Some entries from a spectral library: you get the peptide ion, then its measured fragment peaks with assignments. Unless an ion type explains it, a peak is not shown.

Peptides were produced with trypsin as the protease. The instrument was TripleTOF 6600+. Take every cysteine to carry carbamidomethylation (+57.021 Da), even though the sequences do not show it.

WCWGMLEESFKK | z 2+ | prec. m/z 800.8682
120.081=12% immonium F
129.102=19% y1-H2O
159.090=44% immonium W
319.121=69% a2
347.118=91% b2
533.195=12% b3
707.823=31% y11²⁺
721.257=12% b5
767.387=31% y6
792.347=62% precursor-NH3²⁺
880.478=25% y7
1011.504=25% y8
1068.528=100% y9
1236.597=19% y10-H2O
1254.618=12% y10
1326.510=6% b10
1414.652=12% y11
1454.635=6% b11
Confidence: firm